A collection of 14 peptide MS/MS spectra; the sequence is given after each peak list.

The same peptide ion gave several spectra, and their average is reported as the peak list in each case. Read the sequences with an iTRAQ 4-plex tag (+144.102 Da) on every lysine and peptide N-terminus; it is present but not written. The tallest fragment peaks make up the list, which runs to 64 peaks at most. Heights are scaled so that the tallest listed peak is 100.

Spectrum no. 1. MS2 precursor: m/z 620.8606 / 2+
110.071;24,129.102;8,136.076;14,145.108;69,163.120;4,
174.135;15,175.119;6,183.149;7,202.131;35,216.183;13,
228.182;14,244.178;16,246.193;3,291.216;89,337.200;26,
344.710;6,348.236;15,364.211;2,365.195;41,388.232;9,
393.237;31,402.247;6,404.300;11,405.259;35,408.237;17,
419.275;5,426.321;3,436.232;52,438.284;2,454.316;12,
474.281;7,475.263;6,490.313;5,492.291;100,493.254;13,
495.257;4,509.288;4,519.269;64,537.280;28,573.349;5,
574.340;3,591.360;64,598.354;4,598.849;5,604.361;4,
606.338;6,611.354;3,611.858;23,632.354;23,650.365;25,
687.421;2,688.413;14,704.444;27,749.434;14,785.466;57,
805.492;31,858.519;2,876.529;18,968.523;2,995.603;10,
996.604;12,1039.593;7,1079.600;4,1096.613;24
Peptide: GYATLVSNK (confidence 99%)
Theoretical neutral mass: 1239.7067 Da | Backbone bonds with an ion: 8 of 8
Peak assignments: 136.076 -> Y immonium, 145.108 -> intact tag, 174.135 -> a1, 202.131 -> b1, 291.216 -> y1, 337.200 -> a2, 365.195 -> b2, 388.232 -> y2-17, 405.259 -> y2, 408.237 -> a3, 436.232 -> b3, 474.281 -> y3-18, 475.263 -> y3-17, 492.291 -> y3, 509.288 -> a4, 519.269 -> b4-18, 537.280 -> b4, 573.349 -> y4-18, 591.360 -> y4, 611.858 -> p-18^2+, 632.354 -> b5-18, 650.365 -> b5, 687.421 -> y5-17, 704.444 -> y5, 749.434 -> b6, 805.492 -> y6, 858.519 -> y7-18, 876.529 -> y7, 1039.593 -> y8

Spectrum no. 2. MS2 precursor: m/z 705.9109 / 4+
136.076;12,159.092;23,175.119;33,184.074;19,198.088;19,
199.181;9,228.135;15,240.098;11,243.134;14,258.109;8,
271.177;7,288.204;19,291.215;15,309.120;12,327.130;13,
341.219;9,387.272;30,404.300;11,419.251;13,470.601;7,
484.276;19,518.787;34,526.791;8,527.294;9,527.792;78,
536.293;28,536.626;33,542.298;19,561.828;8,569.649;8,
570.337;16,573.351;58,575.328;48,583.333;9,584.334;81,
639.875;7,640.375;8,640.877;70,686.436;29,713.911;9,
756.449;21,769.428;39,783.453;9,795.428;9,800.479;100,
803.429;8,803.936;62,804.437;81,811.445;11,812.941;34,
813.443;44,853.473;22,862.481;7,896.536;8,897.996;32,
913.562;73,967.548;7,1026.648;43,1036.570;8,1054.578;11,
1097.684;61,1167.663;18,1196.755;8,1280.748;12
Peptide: IRVENPNSLLEQSVALLNLWVIR (confidence 99%)
Theoretical neutral mass: 2819.6143 Da | Backbone bonds with an ion: 16 of 22
Peak assignments: 159.092 -> W immonium, 175.119 -> y1, 228.135 -> internal LN, 240.098 -> internal EQ-18, 243.134 -> internal LE, 258.109 -> internal EQ, 271.177 -> y2-17, 288.204 -> y2, 341.219 -> internal LLN, 387.272 -> y3, 484.276 -> b7^2+, 518.787 -> b8-18^2+, 527.294 -> internal LNLW, 527.792 -> b8^2+, 573.351 -> y4, 575.328 -> b9-18^2+, 584.334 -> b9^2+, 640.877 -> b10^2+, 686.436 -> y5, 756.449 -> b5, 769.428 -> b12^2+, 783.453 -> y6-17, 800.479 -> y6, 803.936 -> b13-18^2+, 804.437 -> b13-17^2+, 812.941 -> b13^2+, 813.443 -> b13^2+ 13C, 862.481 -> b14^2+, 896.536 -> y7-17, 897.996 -> b15^2+, 913.562 -> y7, 967.548 -> b7, 1026.648 -> y8, 1036.570 -> b8-18, 1054.578 -> b8, 1097.684 -> y9, 1167.663 -> b9, 1196.755 -> y10, 1280.748 -> b10

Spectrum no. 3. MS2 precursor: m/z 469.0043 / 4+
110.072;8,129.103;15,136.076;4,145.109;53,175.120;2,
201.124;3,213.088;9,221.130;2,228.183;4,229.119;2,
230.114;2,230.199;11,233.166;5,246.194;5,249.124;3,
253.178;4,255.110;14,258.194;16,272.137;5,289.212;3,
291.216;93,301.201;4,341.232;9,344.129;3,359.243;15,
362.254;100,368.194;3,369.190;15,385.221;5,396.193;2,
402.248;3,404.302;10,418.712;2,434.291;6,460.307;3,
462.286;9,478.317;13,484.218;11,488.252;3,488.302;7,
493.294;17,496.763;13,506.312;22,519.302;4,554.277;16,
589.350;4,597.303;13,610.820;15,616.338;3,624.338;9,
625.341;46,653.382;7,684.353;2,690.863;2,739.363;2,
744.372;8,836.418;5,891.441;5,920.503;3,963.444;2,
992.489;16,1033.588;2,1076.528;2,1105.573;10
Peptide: ITFFIDRPDMMAK (confidence 99%)
Theoretical neutral mass: 1871.9881 Da | Backbone bonds with an ion: 12 of 12 | Protein: Aminopeptidase N (M1AAP, O96935)
Peak assignments: 145.109 -> intact tag, 201.124 -> internal ID-28, 213.088 -> internal PD, 221.130 -> internal TF-28, 229.119 -> internal ID, 230.199 -> a1, 249.124 -> internal TF, 258.194 -> b1, 272.137 -> internal DR, 291.216 -> y1, 341.232 -> b2-18, 344.129 -> internal PDM, 359.243 -> b2, 362.254 -> y2, 369.190 -> internal DRP, 385.221 -> internal IDR, 396.193 -> internal TFF, 418.712 -> y6^2+, 478.317 -> a3, 484.218 -> internal DRPD, 488.252 -> y7-17^2+, 488.302 -> b3-18, 493.294 -> y3, 496.763 -> y7^2+, 506.312 -> b3, 519.302 -> b7^2+, 554.277 -> y8^2+, 610.820 -> y9^2+, 616.338 -> b9-18^2+, 624.338 -> y4, 625.341 -> b9^2+, 653.382 -> b4, 684.353 -> y10^2+, 690.863 -> b10^2+, 739.363 -> y5, 836.418 -> y6

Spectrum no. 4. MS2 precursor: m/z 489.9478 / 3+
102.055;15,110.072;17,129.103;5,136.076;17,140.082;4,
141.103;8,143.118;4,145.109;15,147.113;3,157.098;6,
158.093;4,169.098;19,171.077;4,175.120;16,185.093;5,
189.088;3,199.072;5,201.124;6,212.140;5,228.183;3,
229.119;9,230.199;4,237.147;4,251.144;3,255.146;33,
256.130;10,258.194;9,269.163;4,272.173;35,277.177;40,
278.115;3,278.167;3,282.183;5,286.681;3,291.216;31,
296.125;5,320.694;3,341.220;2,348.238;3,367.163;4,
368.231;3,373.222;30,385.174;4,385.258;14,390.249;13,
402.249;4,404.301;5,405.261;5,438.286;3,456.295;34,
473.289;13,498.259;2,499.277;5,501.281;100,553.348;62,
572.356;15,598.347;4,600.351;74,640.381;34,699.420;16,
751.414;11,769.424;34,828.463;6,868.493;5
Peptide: LDQVVESPAIPR (confidence 99%)
Theoretical neutral mass: 1466.8215 Da | Backbone bonds with an ion: 11 of 11
Peak assignments: 102.055 -> E immonium, 141.103 -> internal PA-28, 145.109 -> intact tag, 157.098 -> internal SP-28, 158.093 -> y1-17, 169.098 -> internal PA, 175.120 -> y1, 185.093 -> internal SP, 201.124 -> internal VE-28, 229.119 -> internal VE, 230.199 -> a1, 255.146 -> y2-17, 256.130 -> internal SPA, 258.194 -> b1, 272.173 -> y2, 277.177 -> y5^2+, 282.183 -> internal PAI, 320.694 -> y6^2+, 368.231 -> y3-17, 373.222 -> b2, 385.174 -> internal ESPA, 385.258 -> y3, 438.286 -> y4-18, 456.295 -> y4, 473.289 -> a3, 501.281 -> b3, 553.348 -> y5, 572.356 -> a4, 600.351 -> b4, 640.381 -> y6, 699.420 -> b5, 751.414 -> y7-18, 769.424 -> y7, 828.463 -> b6, 868.493 -> y8

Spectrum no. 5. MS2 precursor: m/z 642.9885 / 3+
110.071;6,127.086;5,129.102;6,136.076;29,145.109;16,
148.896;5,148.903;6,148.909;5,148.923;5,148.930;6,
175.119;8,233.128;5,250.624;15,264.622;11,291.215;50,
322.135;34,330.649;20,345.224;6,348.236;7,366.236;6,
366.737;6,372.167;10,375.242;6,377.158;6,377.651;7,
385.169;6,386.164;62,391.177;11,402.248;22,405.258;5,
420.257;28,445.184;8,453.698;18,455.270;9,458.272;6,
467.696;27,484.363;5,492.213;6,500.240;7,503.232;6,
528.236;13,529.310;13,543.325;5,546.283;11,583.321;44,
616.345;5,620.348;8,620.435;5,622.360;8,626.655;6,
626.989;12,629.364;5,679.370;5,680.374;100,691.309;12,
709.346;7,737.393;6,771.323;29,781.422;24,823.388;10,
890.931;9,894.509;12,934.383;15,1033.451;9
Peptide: MDHDQYVITPYEK (confidence 99%)
Theoretical neutral mass: 1925.9437 Da | Backbone bonds with an ion: 11 of 12
Peak assignments: 110.071 -> H immonium, 136.076 -> Y immonium, 145.109 -> intact tag, 264.622 -> b3^2+, 291.215 -> y1, 322.135 -> b4^2+, 377.158 -> b5-18^2+, 377.651 -> b5-17^2+, 386.164 -> b5^2+, 391.177 -> b2, 402.248 -> y2-18, 420.257 -> y2, 467.696 -> b6^2+, 500.240 -> a3, 528.236 -> b3, 583.321 -> y3, 680.374 -> y4, 771.323 -> b5, 781.422 -> y5, 894.509 -> y6, 934.383 -> b6, 1033.451 -> b7

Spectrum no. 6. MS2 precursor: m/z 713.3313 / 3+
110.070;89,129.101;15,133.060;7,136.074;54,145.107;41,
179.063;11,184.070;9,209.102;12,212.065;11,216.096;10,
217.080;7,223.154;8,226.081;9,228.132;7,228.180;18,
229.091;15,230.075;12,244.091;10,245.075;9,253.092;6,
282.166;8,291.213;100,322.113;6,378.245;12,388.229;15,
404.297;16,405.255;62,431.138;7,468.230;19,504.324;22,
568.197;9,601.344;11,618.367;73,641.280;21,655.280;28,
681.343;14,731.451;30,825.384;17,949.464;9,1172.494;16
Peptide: HADEDIYS[+79.9663]DHINVNK (confidence 98%)
Theoretical neutral mass: 2136.9721 Da | Backbone bonds with an ion: 8 of 14
Peak assignments: 110.070 -> H immonium, 136.074 -> Y immonium, 145.107 -> intact tag, 217.080 -> internal DE-28, 228.132 -> internal IN, 245.075 -> internal DE, 253.092 -> internal DH, 282.166 -> b1, 291.213 -> y1, 388.229 -> y2-17, 405.255 -> y2, 431.138 -> internal ADED, 468.230 -> b3, 504.324 -> y3, 601.344 -> y4-17, 618.367 -> y4, 655.280 -> b10-98^2+, 731.451 -> y5, 825.384 -> b6, 1172.494 -> b9-98

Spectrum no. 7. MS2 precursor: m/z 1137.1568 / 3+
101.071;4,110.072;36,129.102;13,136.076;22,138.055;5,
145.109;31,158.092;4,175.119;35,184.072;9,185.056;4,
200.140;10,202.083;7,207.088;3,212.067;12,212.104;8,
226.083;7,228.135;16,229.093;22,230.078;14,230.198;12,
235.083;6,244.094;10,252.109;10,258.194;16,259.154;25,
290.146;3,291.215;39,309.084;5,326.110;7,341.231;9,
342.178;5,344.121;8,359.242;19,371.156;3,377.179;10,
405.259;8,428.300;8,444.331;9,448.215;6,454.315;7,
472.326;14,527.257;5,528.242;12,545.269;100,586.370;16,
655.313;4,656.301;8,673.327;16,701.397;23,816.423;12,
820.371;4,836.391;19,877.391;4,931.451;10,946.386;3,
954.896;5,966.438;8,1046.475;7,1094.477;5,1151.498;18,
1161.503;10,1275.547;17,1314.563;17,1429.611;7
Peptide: LTINDDDDDNINHNNNNYGEEYQPASDR (confidence 99%)
Theoretical neutral mass: 3408.4485 Da | Backbone bonds with an ion: 22 of 27
Peak assignments: 101.071 -> Q immonium, 110.072 -> H immonium, 136.076 -> Y immonium, 145.109 -> intact tag, 158.092 -> y1-17, 175.119 -> y1, 200.140 -> internal IN-28, 202.083 -> internal ND-28, 228.135 -> internal IN, 229.093 -> internal NN, 230.078 -> internal ND, 230.198 -> a1, 252.109 -> internal NH, 258.194 -> b1, 290.146 -> y2, 341.231 -> b2-18, 342.178 -> internal NIN, 359.242 -> b2, 371.156 -> internal PASD, 377.179 -> y3, 444.331 -> a3, 448.215 -> y4, 454.315 -> b3-18, 472.326 -> b3, 527.257 -> y5-18, 528.242 -> y5-17, 545.269 -> y5, 586.370 -> b4, 655.313 -> y6-18, 656.301 -> y6-17, 673.327 -> y6, 701.397 -> b5, 816.423 -> b6, 820.371 -> b13^2+, 836.391 -> y7, 877.391 -> b14^2+, 931.451 -> b7, 1046.475 -> b8, 1094.477 -> y9, 1151.498 -> y10, 1161.503 -> b9, 1275.547 -> b10, 1314.563 -> y11

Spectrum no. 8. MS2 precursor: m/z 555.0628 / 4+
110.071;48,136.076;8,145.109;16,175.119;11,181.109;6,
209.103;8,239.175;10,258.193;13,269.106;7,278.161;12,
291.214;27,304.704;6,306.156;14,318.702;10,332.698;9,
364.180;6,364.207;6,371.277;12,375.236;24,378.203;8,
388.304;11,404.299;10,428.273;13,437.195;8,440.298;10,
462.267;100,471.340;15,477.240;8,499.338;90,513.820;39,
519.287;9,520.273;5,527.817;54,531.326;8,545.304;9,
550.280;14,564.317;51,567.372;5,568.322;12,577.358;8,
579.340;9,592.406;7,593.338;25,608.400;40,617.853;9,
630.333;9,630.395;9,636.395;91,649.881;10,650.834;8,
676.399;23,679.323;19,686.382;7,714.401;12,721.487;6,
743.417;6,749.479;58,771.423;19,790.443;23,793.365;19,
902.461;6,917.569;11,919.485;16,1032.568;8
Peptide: LLQHIPAHMLENITSSIR (confidence 99%)
Theoretical neutral mass: 2216.2221 Da | Backbone bonds with an ion: 14 of 17
Peak assignments: 110.071 -> H immonium, 145.109 -> intact tag, 175.119 -> y1, 181.109 -> internal AH-28, 209.103 -> internal AH, 258.193 -> b1, 269.106 -> internal HM, 306.156 -> internal PAH, 318.702 -> b4^2+, 371.277 -> b2, 375.236 -> y3, 437.195 -> internal PAHM, 462.267 -> y4, 471.340 -> a3, 499.338 -> b3, 527.817 -> b8^2+, 545.304 -> y5-18, 550.280 -> internal PAHML, 593.338 -> b9^2+, 608.400 -> a4, 636.395 -> b4, 649.881 -> b10^2+, 650.834 -> y11^2+, 676.399 -> y6, 679.323 -> internal PAHMLE, 714.401 -> b11^2+, 721.487 -> a5, 749.479 -> b5, 771.423 -> b12^2+, 790.443 -> y7, 902.461 -> y8-17, 917.569 -> b7, 919.485 -> y8, 1032.568 -> y9

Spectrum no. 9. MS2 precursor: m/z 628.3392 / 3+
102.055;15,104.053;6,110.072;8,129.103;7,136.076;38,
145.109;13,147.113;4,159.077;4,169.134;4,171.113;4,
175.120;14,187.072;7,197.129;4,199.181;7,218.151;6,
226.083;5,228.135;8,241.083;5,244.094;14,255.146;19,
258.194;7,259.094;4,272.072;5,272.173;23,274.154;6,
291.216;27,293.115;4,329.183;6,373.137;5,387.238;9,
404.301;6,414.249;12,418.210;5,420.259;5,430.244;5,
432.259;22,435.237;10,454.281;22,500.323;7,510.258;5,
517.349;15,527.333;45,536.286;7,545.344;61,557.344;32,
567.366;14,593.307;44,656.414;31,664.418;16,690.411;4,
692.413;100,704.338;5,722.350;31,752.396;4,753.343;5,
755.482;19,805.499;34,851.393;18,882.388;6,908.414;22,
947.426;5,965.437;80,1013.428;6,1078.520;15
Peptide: ISSLFLIGGEEGTYPR (confidence 99%)
Theoretical neutral mass: 1881.9958 Da | Backbone bonds with an ion: 14 of 15
Peak assignments: 102.055 -> E immonium, 136.076 -> Y immonium, 145.109 -> intact tag, 159.077 -> internal GT, 171.113 -> internal IG, 175.120 -> y1, 187.072 -> internal GE, 226.083 -> internal GGE-18, 228.135 -> internal IGG, 241.083 -> internal EE-18, 244.094 -> internal GGE, 255.146 -> y2-17, 258.194 -> b1, 259.094 -> internal EE, 272.173 -> y2, 373.137 -> internal GGEE, 414.249 -> b3-18, 418.210 -> y3-17, 432.259 -> b3, 435.237 -> y3, 517.349 -> a4, 527.333 -> b4-18, 536.286 -> y4, 545.344 -> b4, 593.307 -> y5, 664.418 -> a5, 692.413 -> b5, 704.338 -> y6-18, 722.350 -> y6, 805.499 -> b6, 851.393 -> y7, 908.414 -> y8, 947.426 -> y9-18, 965.437 -> y9, 1078.520 -> y10

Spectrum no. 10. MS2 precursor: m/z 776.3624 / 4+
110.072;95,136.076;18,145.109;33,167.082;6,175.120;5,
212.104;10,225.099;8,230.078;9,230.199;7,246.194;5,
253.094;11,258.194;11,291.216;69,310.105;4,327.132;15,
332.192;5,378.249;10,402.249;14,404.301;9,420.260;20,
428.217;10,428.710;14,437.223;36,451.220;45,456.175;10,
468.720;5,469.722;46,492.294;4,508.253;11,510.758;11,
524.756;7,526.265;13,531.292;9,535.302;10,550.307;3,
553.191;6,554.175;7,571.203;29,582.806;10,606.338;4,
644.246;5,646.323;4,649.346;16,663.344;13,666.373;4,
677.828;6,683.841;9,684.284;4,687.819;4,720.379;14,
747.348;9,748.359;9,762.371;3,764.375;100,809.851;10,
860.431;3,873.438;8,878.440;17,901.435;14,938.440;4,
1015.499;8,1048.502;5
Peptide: IYNNDHFPNDEDIQIDHNTNEEK (confidence 98%)
Theoretical neutral mass: 3101.4206 Da | Backbone bonds with an ion: 13 of 22
Peak assignments: 110.072 -> H immonium, 136.076 -> Y immonium, 145.109 -> intact tag, 212.104 -> internal PN, 225.099 -> internal DH-28, 230.078 -> internal ND, 230.199 -> a1, 253.094 -> internal DH, 258.194 -> b1, 291.216 -> y1, 327.132 -> internal PND, 402.249 -> y2-18, 420.260 -> y2, 451.220 -> b6^2+, 456.175 -> internal PNDE, 508.253 -> y7^2+, 524.756 -> b7^2+, 531.292 -> y3-18, 535.302 -> b3, 571.203 -> internal PNDED, 646.323 -> y4-17, 649.346 -> b4, 663.344 -> y4, 677.828 -> y10-17^2+, 684.284 -> internal PNDEDI, 687.819 -> b10^2+, 747.348 -> b5-17, 764.375 -> b5, 809.851 -> b12^2+, 860.431 -> y6-18, 873.438 -> a6, 878.440 -> y6, 901.435 -> b6, 1015.499 -> y7, 1048.502 -> b7

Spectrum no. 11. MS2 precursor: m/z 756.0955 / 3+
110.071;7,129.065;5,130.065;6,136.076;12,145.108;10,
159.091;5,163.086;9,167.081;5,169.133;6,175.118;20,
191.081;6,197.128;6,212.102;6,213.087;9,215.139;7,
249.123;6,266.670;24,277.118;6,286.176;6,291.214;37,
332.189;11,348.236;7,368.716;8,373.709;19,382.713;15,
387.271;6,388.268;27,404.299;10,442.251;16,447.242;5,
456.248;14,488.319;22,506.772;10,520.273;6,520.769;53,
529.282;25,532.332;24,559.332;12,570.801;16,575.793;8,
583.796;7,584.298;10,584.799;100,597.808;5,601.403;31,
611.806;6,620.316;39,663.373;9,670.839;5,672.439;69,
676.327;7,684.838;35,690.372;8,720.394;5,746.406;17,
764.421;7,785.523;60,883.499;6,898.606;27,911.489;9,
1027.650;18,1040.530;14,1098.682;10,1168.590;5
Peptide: KDMTFEQAEILALTVLR (confidence 99%)
Theoretical neutral mass: 2265.2646 Da | Backbone bonds with an ion: 14 of 16
Peak assignments: 145.108 -> intact tag, 175.118 -> y1, 197.128 -> internal LT-18, 215.139 -> internal LT, 249.123 -> internal TF, 266.670 -> b2^2+, 277.118 -> internal FE, 286.176 -> internal ALT, 332.189 -> b3^2+, 373.709 -> b4-18^2+, 382.713 -> b4^2+, 387.271 -> y3, 447.242 -> b5-18^2+, 456.248 -> b5^2+, 488.319 -> y4, 520.769 -> b6^2+, 532.332 -> b2, 575.793 -> b7-18^2+, 584.799 -> b7^2+, 601.403 -> y5, 611.806 -> b8-17^2+, 620.316 -> b8^2+, 663.373 -> b3, 672.439 -> y6, 676.327 -> b9-17^2+, 684.838 -> b9^2+, 746.406 -> b4-18, 764.421 -> b4, 785.523 -> y7, 883.499 -> a5, 898.606 -> y8, 911.489 -> b5, 1027.650 -> y9, 1040.530 -> b6, 1098.682 -> y10, 1168.590 -> b7

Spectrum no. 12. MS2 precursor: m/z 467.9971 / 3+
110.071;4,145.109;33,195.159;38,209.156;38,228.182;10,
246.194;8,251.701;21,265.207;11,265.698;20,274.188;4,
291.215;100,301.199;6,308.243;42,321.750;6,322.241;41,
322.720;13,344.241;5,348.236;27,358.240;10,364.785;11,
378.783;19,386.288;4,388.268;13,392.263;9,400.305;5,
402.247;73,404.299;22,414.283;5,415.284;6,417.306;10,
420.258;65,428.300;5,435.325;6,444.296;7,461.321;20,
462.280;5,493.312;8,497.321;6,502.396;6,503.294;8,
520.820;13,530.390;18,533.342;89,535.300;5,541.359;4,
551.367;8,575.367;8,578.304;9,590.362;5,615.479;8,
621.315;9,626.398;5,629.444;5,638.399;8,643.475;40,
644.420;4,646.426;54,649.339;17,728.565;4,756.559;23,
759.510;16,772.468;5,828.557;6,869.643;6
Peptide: KLLLLIEK (confidence 99%)
Theoretical neutral mass: 1400.9696 Da | Backbone bonds with an ion: 7 of 7
Peak assignments: 145.109 -> intact tag, 209.156 -> b1^2+, 265.698 -> b2^2+, 274.188 -> y1-17, 291.215 -> y1, 322.241 -> b3^2+, 378.783 -> b4^2+, 402.247 -> y2-18, 417.306 -> b1, 420.258 -> y2, 435.325 -> b5^2+, 502.396 -> a2, 530.390 -> b2, 533.342 -> y3, 615.479 -> a3, 643.475 -> b3, 646.426 -> y4, 728.565 -> a4, 756.559 -> b4, 759.510 -> y5, 869.643 -> b5

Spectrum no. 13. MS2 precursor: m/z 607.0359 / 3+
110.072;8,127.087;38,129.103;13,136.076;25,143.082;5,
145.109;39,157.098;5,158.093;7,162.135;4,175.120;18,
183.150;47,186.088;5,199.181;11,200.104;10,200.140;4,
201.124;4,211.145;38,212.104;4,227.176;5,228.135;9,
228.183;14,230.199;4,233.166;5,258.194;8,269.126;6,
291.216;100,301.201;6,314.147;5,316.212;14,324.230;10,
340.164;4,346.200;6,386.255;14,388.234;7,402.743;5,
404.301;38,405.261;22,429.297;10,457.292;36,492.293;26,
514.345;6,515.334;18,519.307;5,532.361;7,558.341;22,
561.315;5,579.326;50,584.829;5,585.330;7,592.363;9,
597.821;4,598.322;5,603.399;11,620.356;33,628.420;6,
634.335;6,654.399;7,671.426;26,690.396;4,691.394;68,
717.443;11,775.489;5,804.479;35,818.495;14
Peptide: IQAYALPIILSSNK (confidence 99%)
Theoretical neutral mass: 1818.0859 Da | Backbone bonds with an ion: 10 of 13
Peak assignments: 136.076 -> Y immonium, 145.109 -> intact tag, 183.150 -> internal LP-28, 199.181 -> internal II-28, 200.104 -> internal QA, 201.124 -> internal LS, 211.145 -> internal LP, 227.176 -> internal II, 230.199 -> a1, 258.194 -> b1, 291.216 -> y1, 324.230 -> internal LPI, 386.255 -> b2, 388.234 -> y2-17, 405.261 -> y2, 429.297 -> a3, 457.292 -> b3, 492.293 -> y3, 561.315 -> y4-18, 579.326 -> y4, 592.363 -> a4, 620.356 -> b4, 691.394 -> b5, 804.479 -> b6

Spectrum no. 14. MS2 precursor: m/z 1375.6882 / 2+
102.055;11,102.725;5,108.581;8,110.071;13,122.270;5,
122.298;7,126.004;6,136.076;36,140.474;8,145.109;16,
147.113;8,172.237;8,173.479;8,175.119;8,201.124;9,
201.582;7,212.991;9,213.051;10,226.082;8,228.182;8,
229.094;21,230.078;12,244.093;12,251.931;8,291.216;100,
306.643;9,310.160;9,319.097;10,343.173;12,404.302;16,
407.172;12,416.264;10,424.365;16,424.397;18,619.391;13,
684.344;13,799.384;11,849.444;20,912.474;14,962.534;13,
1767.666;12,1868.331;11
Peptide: M[+15.9949]DINNNILNNNNMILDDNTIK (confidence 85%)
Theoretical neutral mass: 2749.3618 Da | Backbone bonds with an ion: 6 of 20
Peak assignments: 145.109 -> intact tag, 291.216 -> y1, 343.173 -> b2-64, 404.302 -> y2, 407.172 -> b2, 619.391 -> y4, 684.344 -> b5-64, 849.444 -> y6, 962.534 -> y7

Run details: Taxonomy: Plasmodium falciparum. Acquired with HCD fragmentation.